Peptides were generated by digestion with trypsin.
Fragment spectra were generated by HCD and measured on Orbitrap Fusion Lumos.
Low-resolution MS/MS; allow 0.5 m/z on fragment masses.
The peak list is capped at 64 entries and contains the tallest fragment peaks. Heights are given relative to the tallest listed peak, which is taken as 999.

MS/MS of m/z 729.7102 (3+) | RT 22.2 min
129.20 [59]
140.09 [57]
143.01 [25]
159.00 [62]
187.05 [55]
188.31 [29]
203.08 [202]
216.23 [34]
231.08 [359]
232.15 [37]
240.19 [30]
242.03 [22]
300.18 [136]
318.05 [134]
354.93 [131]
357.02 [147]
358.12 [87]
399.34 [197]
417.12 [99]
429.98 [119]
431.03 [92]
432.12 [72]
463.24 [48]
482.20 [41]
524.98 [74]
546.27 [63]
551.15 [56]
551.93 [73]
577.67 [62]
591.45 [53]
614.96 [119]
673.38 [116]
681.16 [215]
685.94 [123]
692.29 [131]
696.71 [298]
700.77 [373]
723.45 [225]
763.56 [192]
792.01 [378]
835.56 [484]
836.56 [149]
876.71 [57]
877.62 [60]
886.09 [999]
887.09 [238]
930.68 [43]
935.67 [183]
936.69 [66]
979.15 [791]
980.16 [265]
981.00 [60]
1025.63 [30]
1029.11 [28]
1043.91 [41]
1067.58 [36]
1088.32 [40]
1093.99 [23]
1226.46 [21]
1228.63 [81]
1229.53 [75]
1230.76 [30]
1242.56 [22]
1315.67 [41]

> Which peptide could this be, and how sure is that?
1. TESVTSGPLSPEGSPSKSPSKK - 99%

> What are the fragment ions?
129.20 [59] ?
140.09 [57] ?
143.01 [25] ?
159.00 [62] ?
187.05 [55] ?
188.31 [29] ?
203.08 [202] a2
216.23 [34] ?
231.08 [359] b2
232.15 [37] ?
240.19 [30] ?
242.03 [22] ?
300.18 [136] b3-H2O
318.05 [134] b3
354.93 [131] ?
357.02 [147] ?
358.12 [87] ?
399.34 [197] ?
417.12 [99] b4
429.98 [119] y8(2+)
431.03 [92] ?
432.12 [72] ?
463.24 [48] ?
482.20 [41] ?
524.98 [74] ?
546.27 [63] y5
551.15 [56] ?
551.93 [73] ?
577.67 [62] ?
591.45 [53] ?
614.96 [119] y12(2+)
673.38 [116] ?
681.16 [215] b21(3+)
685.94 [123] ?
692.29 [131] ?
696.71 [298] ?
700.77 [373] ?
723.45 [225] ?
763.56 [192] y15(2+)
792.01 [378] y16(2+)
835.56 [484] y17(2+)
836.56 [149] ?
876.71 [57] ?
877.62 [60] ?
886.09 [999] y18(2+)
887.09 [238] ?
930.68 [43] ?
935.67 [183] y19(2+)
936.69 [66] ?
979.15 [791] y20(2+)
980.16 [265] ?
981.00 [60] ?
1025.63 [30] ?
1029.11 [28] ?
1043.91 [41] ?
1067.58 [36] ?
1088.32 [40] ?
1093.99 [23] ?
1226.46 [21] ?
1228.63 [81] y12
1229.53 [75] y12 M+1
1230.76 [30] ?
1242.56 [22] b13
1315.67 [41] y13

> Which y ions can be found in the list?
y5, y8, y12, y13, y15, y16, y17, y18, y19 and y20.

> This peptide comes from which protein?
Beta-adducin (Add2, Q9QYB8), residues 683 to 704.

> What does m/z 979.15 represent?
That peak, m/z 979.15, is y20(2+): the last 20 residues (SVTSGPLSPEGSPSKSPSKK), charge 2+.